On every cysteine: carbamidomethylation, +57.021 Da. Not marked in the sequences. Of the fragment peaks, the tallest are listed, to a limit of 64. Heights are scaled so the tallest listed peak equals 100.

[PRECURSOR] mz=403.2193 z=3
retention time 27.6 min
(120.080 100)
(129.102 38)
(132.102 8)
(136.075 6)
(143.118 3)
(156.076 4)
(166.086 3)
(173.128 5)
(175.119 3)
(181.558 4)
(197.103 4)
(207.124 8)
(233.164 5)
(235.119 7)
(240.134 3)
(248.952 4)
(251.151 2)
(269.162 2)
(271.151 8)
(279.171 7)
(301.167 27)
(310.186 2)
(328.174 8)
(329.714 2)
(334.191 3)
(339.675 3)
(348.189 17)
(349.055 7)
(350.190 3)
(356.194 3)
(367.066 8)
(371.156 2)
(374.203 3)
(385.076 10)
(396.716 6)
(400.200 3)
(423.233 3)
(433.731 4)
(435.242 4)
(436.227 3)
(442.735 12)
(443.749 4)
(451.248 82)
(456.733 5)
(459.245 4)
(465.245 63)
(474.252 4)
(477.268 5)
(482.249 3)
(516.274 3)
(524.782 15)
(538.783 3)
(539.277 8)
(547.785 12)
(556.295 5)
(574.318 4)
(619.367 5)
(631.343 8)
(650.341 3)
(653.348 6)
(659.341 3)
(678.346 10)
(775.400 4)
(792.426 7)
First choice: GGRGPGGRPHFL - very strong
Modifications: none
Elemental formula: C53H82N20O13
Monoisotopic mass: 1206.6370 Da
Explained intensity: 45%
Backbone bonds with an ion: 8 of 11
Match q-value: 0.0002
Protein: Protein kinase C gamma type (PRKCG, P05129)
Protein's organism: Homo sapiens
Residues the ladder does not order: G1-R3, P5-G6
Ions assigned:
m/z 120.080: immonium F
m/z 132.102: y1
m/z 156.076: b4-NH3^2
m/z 207.124: internal-PH-CO
m/z 235.119: internal-PH
m/z 271.151: b3
m/z 279.171: y2
m/z 328.174: b4
m/z 339.675: b8-NH3^2
m/z 348.189: b8^2
m/z 396.716: b9^2
m/z 456.733: b10-NH3^2
m/z 465.245: b10^2
m/z 482.249: b6
m/z 538.783: b11^2
m/z 539.277: b7
m/z 678.346: b8-NH3
m/z 775.400: b9-NH3
m/z 792.426: b9

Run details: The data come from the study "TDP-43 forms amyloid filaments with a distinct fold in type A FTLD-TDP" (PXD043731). Species sampled: Homo sapiens. Sarkosyl-insoluble, pronase-treated TDP-43 filaments dissolved in HFIP, reduced, alkylated, chymotrypsin-digested, STAGE-tip fractionated; nanoLC C18 (HSS T3) on Orbitrap Eclipse, DDA HCD MS2. Cleaved with chymotrypsin. Instrument: Orbitrap Eclipse, HCD.